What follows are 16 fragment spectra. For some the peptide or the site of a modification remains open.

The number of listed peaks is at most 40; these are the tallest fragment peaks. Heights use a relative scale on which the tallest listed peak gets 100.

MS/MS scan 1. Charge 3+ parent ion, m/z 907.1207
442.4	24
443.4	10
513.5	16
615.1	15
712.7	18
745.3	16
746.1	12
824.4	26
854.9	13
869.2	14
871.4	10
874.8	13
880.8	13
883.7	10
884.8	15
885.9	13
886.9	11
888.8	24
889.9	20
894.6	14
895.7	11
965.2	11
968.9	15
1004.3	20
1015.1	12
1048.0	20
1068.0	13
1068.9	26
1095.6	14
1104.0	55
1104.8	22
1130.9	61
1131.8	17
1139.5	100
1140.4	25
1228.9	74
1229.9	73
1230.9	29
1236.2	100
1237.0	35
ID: TM(ox)PLPEDRPAPEVEEVEAQAAPAVR selected as M+1
Certainty: moderate
Peak assignments:
ion	m/z
y4	442.4
y5	513.5
y7	712.7
y9-H2O	894.6
b17 2+	968.9
b18 2+	1004.3
b19 2+	1068.0
b20 2+	1104.0
y21 2+	1130.9
b21 2+	1139.5

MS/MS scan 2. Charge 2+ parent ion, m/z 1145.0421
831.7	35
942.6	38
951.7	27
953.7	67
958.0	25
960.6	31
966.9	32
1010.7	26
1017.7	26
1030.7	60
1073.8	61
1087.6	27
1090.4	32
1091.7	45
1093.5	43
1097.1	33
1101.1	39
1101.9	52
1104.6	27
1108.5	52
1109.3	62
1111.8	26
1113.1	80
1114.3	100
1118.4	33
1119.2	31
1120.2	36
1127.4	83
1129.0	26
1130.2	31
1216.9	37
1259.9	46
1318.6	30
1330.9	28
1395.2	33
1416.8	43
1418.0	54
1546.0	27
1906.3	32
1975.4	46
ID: LGVNPIMM(ox)SAGELESGN(deam)AGEPAK
Certainty: weak
Competing matches: LGVNPIM(ox)MSAGELESGN(deam)AGEPAK, weak
The doubt is over which residue is modified.
Peak assignments for the leading candidate:
ion	m/z
y9	831.7
y19 2+	953.7
y10	960.6
y20 2+	1010.7
b10	1030.7
y11	1073.8
b11	1087.6
b12	1216.9
y13	1259.9
y14	1330.9
y15	1418.0
b15	1546.0
y19	1906.3

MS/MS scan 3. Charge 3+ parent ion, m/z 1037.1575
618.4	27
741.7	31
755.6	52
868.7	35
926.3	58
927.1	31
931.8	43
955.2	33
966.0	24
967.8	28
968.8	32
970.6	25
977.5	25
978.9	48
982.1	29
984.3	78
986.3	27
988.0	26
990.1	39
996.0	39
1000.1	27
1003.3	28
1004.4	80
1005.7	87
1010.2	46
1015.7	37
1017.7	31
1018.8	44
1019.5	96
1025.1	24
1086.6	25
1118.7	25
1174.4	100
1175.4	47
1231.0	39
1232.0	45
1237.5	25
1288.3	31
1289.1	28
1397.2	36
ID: ASSASEDIHENVEEEQTNVAVLHEVSQR selected as M+2
Certainty: moderate
Competing matches: ASSASEDIHENVEEEQTN(deam)VAVLHEVSQR selected as M+1, very weak; ASSASEDIHEN(deam)VEEEQTNVAVLHEVSQR selected as M+1, very weak
A deamidated peptide is hard to tell from a heavier isotope of the unmodified one.
Protein: Uncharacterized protein (SELMODRAFT_446268, D8SPZ7)
Peak assignments for the leading candidate:
ion	m/z
y5	618.4
y6	755.6
y7	868.7
y25 3+	955.2
y8	967.8
y17 2+	984.3
b18 2+	986.3
y20 2+	1174.4
y21 2+	1231.0
y22 2+	1288.3

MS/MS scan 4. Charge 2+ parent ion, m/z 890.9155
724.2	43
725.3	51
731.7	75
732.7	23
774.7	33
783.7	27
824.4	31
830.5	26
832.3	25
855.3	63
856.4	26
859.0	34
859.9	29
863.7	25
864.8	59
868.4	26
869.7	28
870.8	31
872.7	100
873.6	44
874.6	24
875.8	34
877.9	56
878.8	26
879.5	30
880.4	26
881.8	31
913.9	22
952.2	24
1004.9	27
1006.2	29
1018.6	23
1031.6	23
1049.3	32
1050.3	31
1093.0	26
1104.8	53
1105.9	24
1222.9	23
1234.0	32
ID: SQNW(diox)ETDDVETIALK
Certainty: very weak
Peak assignments:
ion	m/z
precursor-H2O 2+	881.8
y10	1104.8
y10 isotope	1105.9

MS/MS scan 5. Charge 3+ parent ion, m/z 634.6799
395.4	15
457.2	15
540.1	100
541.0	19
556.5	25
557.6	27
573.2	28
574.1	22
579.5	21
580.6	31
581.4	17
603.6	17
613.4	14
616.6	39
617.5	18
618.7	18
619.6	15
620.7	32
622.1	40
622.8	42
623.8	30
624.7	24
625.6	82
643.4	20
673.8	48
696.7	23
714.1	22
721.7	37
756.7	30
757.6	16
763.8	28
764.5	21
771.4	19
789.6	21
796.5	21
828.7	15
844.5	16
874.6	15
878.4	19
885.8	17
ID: VHTAAVPIVQELSVM(ox)YK selected as M+1
Certainty: very strong
Peak assignments:
ion	m/z
b8 2+	395.4
y3	457.2
y4	556.5
b6	579.5
y10 2+	613.4
y5	643.4
b13 2+	673.8
b14-H2O 2+	714.1
y6	756.7
y6 isotope	757.6
b8	789.6
b15 2+	796.5
b16 2+	878.4

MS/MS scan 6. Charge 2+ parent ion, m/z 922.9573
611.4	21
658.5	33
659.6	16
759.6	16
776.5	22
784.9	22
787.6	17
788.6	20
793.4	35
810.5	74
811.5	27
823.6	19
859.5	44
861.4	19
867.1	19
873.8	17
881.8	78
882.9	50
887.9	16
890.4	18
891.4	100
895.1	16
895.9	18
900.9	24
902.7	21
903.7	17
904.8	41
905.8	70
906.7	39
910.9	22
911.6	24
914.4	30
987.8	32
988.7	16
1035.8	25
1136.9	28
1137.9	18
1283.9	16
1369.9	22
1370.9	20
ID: not identified

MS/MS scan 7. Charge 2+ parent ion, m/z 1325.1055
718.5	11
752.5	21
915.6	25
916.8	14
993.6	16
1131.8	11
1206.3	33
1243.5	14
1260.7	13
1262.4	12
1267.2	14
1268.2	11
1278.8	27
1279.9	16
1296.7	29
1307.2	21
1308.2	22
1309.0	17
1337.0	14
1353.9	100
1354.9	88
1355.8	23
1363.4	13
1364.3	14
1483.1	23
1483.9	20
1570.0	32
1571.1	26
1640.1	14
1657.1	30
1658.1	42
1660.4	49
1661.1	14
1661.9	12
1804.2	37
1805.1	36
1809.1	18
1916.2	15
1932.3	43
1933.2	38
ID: NGN(deam)SSASVQFSSEPNNLYNLNTYK
Certainty: very weak
Competing matches: N(deam)GNSSASVQFSSEPNNLYNLNTYK, very weak
The doubt is over which residue is modified.
Peak assignments for the leading candidate:
ion	m/z
b8	718.5
y6	752.5
y7	915.6
b10	993.6
b13-H2O	1278.8
b13-H2O isotope	1279.9
b13	1296.7
y11-NH3	1337.0
y11	1353.9
y11 isotope	1354.9
y12	1483.1
y12 isotope	1483.9
y13	1570.0
y13 isotope	1571.1
y14-NH3	1640.1
y14	1657.1
y15	1804.2
y15 isotope	1805.1
y16	1932.3
y16 isotope	1933.2

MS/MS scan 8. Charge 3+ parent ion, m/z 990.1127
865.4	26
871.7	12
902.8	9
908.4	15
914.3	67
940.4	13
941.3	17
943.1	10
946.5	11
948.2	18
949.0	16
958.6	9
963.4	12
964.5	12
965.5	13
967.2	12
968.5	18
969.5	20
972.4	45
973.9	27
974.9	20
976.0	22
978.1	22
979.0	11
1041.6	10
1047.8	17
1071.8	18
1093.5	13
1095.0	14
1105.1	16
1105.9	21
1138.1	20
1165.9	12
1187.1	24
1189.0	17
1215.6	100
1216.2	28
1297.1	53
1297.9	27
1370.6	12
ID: DLFYGYDTLM(ox)EN(deam)VSDPSHIDFAHHK
Certainty: weak
Peak assignments:
ion	m/z
y23 3+	914.3
y16 2+	941.3
y19 2+	1105.9
y20 2+	1187.1
y21 2+	1215.6
y22 2+	1297.1
y23 2+	1370.6

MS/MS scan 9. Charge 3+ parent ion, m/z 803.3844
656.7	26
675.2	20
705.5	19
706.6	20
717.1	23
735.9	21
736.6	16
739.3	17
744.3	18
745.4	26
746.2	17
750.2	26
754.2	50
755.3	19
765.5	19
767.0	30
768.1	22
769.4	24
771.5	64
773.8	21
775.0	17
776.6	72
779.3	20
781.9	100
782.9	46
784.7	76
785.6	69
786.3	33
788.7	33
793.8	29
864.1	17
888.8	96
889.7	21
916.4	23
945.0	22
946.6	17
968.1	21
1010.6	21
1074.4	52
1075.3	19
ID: M(ox)LEEIHAAADKEHQEQQQQK selected as M+1
Certainty: moderate
Peak assignments:
ion	m/z
y19 3+	754.2
b6	769.4
y13 2+	784.7
y6	788.7
y15 2+	888.8
y7	916.4
y16 2+	945.0
y18 2+	1074.4

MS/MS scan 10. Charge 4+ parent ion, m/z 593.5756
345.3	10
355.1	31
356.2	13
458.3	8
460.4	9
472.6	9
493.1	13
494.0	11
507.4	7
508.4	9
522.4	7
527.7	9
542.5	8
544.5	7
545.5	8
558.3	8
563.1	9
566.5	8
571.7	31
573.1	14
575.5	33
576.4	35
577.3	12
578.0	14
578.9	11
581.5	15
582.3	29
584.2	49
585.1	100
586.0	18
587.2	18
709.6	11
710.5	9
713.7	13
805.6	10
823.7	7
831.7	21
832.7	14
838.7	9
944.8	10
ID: IAYVDEVPGRDAKTFYSVLVK selected as M+1
Certainty: very weak
Peak assignments:
ion	m/z
y6 2+	355.1
y4	458.3
y5	545.5

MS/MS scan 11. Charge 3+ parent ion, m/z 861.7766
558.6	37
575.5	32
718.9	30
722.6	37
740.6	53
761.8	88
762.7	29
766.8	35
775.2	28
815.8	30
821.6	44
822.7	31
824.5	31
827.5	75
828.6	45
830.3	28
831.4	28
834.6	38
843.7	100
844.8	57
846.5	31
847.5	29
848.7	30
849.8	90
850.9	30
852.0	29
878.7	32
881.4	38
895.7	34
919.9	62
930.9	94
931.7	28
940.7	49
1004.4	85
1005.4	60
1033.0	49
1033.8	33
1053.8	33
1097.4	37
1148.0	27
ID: HHM(ox)LADVVTIIGTQDIVFGEVDR selected as M+2
Certainty: moderate
Peak assignments:
ion	m/z
y5	575.5
y6	722.6
b15-H2O 2+ or y22 3+	815.8
y7	821.6
b15 2+	824.5
b16 2+ or y16 2+	881.4
b17 2+	930.9
b18 2+	1004.4
b19 2+	1033.0
b20 2+	1097.4

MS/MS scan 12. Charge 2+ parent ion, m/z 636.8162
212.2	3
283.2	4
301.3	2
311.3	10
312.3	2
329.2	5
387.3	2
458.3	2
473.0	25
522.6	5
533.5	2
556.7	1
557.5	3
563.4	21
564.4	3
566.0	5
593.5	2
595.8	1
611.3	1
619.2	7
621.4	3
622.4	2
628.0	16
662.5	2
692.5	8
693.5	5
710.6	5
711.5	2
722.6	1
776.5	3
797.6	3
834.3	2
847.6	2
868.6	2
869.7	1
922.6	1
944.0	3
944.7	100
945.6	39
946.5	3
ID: AASVPANVPDM(ox)GK
Certainty: very strong
Peak assignments:
ion	m/z
b3-H2O	212.2
b4-H2O	311.3
b4	329.2
y9 2+	473.0
y10 2+	522.6
y5	563.4
y5 isotope	564.4
y11 2+	566.0
b7-H2O	593.5
precursor-H2O 2+	628.0
y6	662.5
b8-H2O	692.5
b8	710.6
b8 isotope	711.5
y7	776.5
y8	847.6
b10	922.6
y9	944.7
y9 isotope	945.6

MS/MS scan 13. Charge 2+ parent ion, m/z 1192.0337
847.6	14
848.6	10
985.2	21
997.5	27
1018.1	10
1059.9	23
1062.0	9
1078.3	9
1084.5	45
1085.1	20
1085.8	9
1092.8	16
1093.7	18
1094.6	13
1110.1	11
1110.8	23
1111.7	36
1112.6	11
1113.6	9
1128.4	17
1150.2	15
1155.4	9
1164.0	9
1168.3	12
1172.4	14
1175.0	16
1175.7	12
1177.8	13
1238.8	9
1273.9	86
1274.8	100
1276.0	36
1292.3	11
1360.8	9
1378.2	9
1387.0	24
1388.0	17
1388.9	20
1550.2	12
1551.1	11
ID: SEPEEDFYLPDTIDITN(deam)NNR
Certainty: very weak
Competing matches: SEPEEDFYLPDTIDITNNN(deam)R, very weak; SEPEEDFYLPDTIDITNN(deam)NR, very weak
The doubt is over which residue is modified.
Protein: Rab family GTPase (Rab7-1, D8RRT7) | Position in protein: 179-198
Peak assignments for the leading candidate:
ion	m/z
y7	847.6
y7 isotope	848.6
b8	997.5
y18 2+	1084.5
b9	1110.8
y11	1273.9
y12	1387.0
y12 isotope	1388.0
y13	1550.2
y13 isotope	1551.1

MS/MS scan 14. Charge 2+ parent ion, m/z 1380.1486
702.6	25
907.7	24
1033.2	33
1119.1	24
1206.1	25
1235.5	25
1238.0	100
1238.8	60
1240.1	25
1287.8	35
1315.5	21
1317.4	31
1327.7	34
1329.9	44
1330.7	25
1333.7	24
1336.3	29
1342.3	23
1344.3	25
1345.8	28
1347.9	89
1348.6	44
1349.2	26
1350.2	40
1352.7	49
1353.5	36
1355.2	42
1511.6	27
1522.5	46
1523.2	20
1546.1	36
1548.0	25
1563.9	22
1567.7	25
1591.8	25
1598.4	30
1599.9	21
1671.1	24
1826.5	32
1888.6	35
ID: LAVPEIESGALDSM(ox)HATDATVDDTQR selected as M+1
Certainty: weak
Peak assignments:
ion	m/z
y23 2+	1238.0
y24 2+	1287.8
y12	1329.9
y12 isotope	1330.7
y14	1563.9

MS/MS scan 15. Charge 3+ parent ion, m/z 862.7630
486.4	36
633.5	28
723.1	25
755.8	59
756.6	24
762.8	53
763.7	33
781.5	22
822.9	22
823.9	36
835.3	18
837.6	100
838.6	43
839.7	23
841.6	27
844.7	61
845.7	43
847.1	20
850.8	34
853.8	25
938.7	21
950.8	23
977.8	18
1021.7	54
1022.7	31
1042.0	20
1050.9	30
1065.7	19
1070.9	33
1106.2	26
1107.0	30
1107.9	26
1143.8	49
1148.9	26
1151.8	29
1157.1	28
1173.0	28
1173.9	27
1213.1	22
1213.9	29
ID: LKPEEFQGGTFSISNLGM(ox)FPVDR selected as M+1
Certainty: moderate
Peak assignments:
ion	m/z
y4	486.4
y5	633.5
y7	837.6
y7 isotope	838.6
y8	950.8
b19 2+	1050.9
b21 2+	1148.9
y10	1151.8
y21 2+	1173.0

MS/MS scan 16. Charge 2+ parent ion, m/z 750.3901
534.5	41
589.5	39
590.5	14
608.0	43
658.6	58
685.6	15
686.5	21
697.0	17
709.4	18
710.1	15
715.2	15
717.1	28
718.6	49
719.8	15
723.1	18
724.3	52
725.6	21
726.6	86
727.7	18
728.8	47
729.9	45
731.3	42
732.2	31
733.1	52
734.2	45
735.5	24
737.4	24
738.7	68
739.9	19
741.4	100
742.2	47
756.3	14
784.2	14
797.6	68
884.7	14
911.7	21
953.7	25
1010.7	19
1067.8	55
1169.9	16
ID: ALTFGGGVAHSGNVGR
Certainty: very strong
Protein: ATP synthase subunit beta (atpB, C7B2G1) | Position in protein: 5-20
Peak assignments:
ion	m/z
y12 2+	534.5
y6	589.5
y6 isotope	590.5
y13 2+	608.0
y14 2+	658.6
b8-H2O	685.6
y15 2+	715.2
y7	726.6
y7 isotope	727.7
precursor-H2O 2+	741.4
y8	797.6
b10	911.7
y10	953.7
y11	1010.7
y12	1067.8
b13	1169.9

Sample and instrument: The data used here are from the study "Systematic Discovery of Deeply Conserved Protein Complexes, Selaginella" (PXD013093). Sampled organism(s): Selaginella moellendorffii. The protein sample was treated with trypsin for digestion. The measurements were made on Orbitrap Fusion Lumos. Fragment m/z values are accurate only to about 0.5.